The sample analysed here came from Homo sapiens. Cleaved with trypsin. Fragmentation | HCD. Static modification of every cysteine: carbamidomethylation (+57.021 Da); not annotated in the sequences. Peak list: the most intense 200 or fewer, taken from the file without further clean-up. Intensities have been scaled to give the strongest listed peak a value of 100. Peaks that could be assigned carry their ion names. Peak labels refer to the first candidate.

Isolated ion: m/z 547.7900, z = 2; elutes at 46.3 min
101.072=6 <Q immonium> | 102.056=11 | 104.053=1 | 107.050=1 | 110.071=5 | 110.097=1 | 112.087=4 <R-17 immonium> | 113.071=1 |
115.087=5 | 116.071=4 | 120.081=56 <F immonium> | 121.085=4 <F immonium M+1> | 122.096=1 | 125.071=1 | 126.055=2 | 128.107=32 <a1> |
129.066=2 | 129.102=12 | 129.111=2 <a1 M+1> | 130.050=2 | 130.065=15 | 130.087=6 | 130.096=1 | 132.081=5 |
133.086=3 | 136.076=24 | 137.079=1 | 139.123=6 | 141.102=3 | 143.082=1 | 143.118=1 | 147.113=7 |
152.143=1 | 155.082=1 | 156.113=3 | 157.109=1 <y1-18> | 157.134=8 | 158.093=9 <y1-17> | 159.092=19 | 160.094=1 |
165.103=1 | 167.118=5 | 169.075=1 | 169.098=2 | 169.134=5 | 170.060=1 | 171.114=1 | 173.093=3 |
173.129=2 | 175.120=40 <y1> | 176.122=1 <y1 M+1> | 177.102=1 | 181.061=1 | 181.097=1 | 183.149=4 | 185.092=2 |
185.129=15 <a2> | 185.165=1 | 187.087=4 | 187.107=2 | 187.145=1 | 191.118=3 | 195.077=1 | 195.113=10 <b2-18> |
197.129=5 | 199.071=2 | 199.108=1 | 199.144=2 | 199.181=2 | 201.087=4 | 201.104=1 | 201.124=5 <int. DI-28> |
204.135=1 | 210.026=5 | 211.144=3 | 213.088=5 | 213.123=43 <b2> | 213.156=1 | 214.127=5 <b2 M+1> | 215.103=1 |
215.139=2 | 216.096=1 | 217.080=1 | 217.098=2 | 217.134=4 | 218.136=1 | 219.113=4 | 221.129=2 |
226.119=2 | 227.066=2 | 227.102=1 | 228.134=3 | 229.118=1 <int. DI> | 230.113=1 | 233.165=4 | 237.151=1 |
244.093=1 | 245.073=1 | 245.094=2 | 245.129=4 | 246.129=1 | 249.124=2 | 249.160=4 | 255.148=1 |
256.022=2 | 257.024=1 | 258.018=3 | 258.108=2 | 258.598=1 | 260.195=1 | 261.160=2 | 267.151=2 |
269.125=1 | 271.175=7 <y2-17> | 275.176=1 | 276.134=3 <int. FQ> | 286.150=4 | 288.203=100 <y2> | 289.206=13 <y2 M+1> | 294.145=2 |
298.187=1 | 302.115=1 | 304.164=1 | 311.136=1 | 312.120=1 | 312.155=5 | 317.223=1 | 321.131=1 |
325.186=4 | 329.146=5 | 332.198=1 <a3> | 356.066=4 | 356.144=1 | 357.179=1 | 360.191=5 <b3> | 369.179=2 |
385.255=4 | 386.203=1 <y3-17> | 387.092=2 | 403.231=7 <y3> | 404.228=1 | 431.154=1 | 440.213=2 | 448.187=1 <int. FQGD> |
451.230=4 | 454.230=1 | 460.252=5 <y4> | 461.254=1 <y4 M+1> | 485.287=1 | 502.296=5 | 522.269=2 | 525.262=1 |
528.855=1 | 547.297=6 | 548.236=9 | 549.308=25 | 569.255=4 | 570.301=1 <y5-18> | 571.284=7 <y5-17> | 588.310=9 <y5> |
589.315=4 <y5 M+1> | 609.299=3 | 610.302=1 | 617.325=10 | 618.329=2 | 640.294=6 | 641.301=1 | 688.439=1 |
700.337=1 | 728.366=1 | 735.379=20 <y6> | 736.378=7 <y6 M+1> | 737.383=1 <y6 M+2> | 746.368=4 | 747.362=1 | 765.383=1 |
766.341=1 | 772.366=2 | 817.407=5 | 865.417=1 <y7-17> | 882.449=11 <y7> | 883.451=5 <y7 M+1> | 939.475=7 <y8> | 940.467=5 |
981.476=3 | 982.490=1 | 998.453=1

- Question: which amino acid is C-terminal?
  Arginine, R.

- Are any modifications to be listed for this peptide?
  Yes, as follows: acetylation on the N-terminus.

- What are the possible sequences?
  1) [Acetyl]-IGFFQGDIR, 0.90

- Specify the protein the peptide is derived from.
  Long-chain-fatty-acid--CoA ligase 1 (ACSL1, P33121), residues 341 to 349.

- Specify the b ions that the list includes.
  b2 and b3.

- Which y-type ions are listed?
  y1, y2, y3, y4, y5, y6, y7 and y8.